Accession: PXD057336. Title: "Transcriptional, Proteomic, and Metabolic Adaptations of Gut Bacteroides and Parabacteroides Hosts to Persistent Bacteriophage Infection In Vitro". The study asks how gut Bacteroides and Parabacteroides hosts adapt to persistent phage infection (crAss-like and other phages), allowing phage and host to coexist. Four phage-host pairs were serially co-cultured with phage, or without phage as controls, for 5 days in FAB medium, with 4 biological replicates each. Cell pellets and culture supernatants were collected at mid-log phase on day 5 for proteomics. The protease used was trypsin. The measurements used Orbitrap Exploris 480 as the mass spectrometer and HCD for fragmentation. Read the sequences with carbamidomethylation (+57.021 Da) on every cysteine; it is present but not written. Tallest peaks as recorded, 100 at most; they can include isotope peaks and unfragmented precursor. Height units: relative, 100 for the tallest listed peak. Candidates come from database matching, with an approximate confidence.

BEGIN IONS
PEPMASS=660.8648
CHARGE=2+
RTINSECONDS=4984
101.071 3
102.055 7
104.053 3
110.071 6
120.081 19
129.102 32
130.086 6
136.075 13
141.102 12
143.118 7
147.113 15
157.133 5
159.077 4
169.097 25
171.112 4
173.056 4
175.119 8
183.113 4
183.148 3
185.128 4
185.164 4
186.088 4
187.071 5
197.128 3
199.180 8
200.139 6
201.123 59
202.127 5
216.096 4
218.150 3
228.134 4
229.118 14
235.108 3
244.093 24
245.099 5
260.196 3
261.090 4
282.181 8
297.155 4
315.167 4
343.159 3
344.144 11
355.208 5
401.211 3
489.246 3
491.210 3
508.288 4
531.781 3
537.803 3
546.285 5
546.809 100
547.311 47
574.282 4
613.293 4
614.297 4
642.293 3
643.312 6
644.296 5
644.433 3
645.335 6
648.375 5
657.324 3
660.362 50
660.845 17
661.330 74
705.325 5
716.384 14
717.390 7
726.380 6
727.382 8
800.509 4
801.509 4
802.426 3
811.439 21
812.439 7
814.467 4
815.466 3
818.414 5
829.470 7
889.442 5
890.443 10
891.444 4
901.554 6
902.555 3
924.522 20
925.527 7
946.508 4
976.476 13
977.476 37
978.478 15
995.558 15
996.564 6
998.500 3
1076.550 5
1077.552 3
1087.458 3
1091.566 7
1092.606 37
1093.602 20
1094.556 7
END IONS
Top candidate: DIPAIYEMLKK
Posterior probability: 99%
Mods: none; Chemical formula: C61H101N13O17S; Theoretical neutral mass: 1319.7159 Da; Precursor mass error: -0.7 ppm; Matched intensity: 43%; Bond coverage: 6 of 10; Neutral mass: 1319.715 Da; Residues whose order the peaks leave open: D1-I2, E7-K10
Matched peaks:
- 102.055: imm. E
- 104.053: imm. M
- 129.102: y1-H2O
- 130.086: y1-NH3
- 136.075: imm. Y
- 147.113: y1
- 201.123: a2
- 202.127: a2 isotope
- 229.118: b2
- 282.181: internal IPA
- 537.803: y9-H2O++
- 546.809: y9++
- 547.311: y9++ isotope
- 574.282: internal PAIYE
- 648.375: y5
- 705.325: internal PAIYEM
- 811.439: y6
- 812.439: y6 isotope
- 924.522: y7
- 925.527: y7 isotope
- 995.558: y8
- 996.564: y8 isotope
- 1092.606: y9
- 1093.602: y9 isotope
Probably mixed in: DIDFIAHSFVR (2+), giving y1 175.119, b3 344.144, b4 491.210, y4 508.288, y6 716.384, y7 829.470, y9 1091.566